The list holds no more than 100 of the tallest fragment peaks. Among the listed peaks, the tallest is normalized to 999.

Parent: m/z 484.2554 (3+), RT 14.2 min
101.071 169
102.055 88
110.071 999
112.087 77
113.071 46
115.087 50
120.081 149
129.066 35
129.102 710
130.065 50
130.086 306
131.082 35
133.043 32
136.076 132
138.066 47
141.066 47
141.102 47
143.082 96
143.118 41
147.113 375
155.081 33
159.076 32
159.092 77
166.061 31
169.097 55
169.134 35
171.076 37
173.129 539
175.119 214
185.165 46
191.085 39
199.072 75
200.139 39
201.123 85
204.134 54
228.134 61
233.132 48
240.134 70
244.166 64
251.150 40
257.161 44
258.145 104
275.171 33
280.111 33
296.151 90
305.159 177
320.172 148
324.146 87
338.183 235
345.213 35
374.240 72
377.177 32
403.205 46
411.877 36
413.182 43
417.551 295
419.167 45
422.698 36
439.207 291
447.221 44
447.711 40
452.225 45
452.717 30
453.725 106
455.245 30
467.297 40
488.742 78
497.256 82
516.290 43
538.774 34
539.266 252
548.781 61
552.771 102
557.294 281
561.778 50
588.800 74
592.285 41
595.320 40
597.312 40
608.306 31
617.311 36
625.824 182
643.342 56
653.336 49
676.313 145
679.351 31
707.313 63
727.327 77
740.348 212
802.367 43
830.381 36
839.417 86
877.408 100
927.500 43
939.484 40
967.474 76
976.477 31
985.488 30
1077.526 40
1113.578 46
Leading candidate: SLHWQRPGDVQK (confidence 0.99)
Modified residues: none | Calculated mass: 1449.7477 Da | Precursor error: -2.3 ppm | Matched intensity: 57% | Backbone bonds with an ion: 7 of 11 | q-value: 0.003 | Protein: Pregnancy zone protein (Pzp, Q61838) | Protein's organism: Mus musculus | Neutral mass: 1449.744 Da | Termini: one end was not made by the enzyme | Residues whose order the peaks leave open: S1-L2, Q5-R6, P7-D9
Interpreted peaks: 110.071: imm. H; 129.102: y(1)-H2O; 173.129: a(2); 147.113: y(1); 130.086: y(1)-NH3; 417.551: y(10)^3+; 557.294: y(9)^2+; 539.266: b(9)^2+; 338.183: b(3); 625.824: y(10)^2+; 101.071: imm. Q; 320.172: b(3)-H2O; 258.145: y(2)-NH3; 296.151: int HW-CO; 324.146: int HW; 201.123: b(2); 112.087: imm. R-NH3; 159.092: imm. W; 588.800: b(10)^2+; 374.240: y(3); 548.781: y(9)-NH3^2+; 228.134: int VQ; 643.342: y(6); 1113.578: y(9); 257.161: y(2)-H2O; 927.500: y(8); 1077.526: b(9); 251.150: int LH; 200.139: int VQ-CO; 617.311: y(10)-NH3^2+; 155.081: int PG; 275.171: y(2); 608.306: int HWQR; 455.245: y(8)-H2O^2+

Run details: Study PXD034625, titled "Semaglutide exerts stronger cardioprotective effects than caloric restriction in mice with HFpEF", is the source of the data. The sample material stems from Mus musculus. The sample: material: blood plasma. The sample was digested using trypsin. The method of fragmentation was HCD.